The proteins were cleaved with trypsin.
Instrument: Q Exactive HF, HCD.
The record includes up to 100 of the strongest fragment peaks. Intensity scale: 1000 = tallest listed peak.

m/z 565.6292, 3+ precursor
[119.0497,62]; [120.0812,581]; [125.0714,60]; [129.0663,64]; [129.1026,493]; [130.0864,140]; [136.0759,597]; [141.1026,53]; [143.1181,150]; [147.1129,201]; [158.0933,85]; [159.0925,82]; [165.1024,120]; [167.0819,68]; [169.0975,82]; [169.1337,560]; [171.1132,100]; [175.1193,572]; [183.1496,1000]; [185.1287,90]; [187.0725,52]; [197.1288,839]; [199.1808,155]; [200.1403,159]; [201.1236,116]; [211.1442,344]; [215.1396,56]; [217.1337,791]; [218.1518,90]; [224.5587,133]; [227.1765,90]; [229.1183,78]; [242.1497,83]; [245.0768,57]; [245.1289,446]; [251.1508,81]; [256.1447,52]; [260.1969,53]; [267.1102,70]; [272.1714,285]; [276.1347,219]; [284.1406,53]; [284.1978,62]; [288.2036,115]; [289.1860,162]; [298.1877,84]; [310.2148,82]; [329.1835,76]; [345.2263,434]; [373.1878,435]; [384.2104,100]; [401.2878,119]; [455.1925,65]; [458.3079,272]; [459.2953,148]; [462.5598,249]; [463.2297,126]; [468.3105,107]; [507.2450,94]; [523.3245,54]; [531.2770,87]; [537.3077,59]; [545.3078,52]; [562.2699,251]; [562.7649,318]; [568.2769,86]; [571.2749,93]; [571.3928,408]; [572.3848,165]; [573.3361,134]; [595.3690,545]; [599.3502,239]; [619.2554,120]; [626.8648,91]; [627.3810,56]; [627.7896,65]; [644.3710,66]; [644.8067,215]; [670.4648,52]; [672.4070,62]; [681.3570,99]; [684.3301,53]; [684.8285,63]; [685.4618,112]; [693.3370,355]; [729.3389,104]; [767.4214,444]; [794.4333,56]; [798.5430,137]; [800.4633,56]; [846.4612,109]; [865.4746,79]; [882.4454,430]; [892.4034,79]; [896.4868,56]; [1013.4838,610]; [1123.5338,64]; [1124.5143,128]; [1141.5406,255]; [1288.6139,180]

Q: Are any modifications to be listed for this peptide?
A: No reportable modification.

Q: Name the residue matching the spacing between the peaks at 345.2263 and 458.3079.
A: A difference of 113.0816 is observed; it matches leucine or isoleucine (L/I), residue mass 113.0841.

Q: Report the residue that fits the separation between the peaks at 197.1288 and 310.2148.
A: Difference 113.0860, in line with leucine or isoleucine (L/I) (residue mass 113.0841).

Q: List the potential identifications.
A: VPLPFQMDGDHLGLR, probability 0.99

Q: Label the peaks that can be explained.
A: {"120.08": "imm. F", "143.12": "LG-CO internal", "158.09": "y1-NH3", "169.13": "a2", "171.11": "LG internal", "175.12": "y1", "183.15": "PL-CO internal", "197.13": "b2", "211.14": "PL internal", "217.13": "PF-CO internal", "245.13": "PF internal", "251.15": "HL internal", "276.13": "FQ internal", "284.20": "LGL internal", "288.20": "y2", "298.19": "y5(2+)", "310.21": "b3", "345.23": "y3", "373.19": "PFQ internal", "384.21": "y7(2+)", "458.31": "y4", "462.56": "y12(3+)", "507.25": "y9(2+)", "562.27": "y10-H2O(2+)", "562.76": "y10-NH3(2+)", "571.27": "y10(2+)", "595.37": "y5", "619.26": "PFQMD internal", "644.81": "y11(2+)", "684.33": "y12-H2O(2+)", "684.83": "y12-NH3(2+)", "693.34": "y12(2+)", "767.42": "y7", "882.45": "y8", "1013.48": "y9", "1123.53": "y10-H2O", "1124.51": "y10-NH3", "1141.54": "y10", "1288.61": "y11"}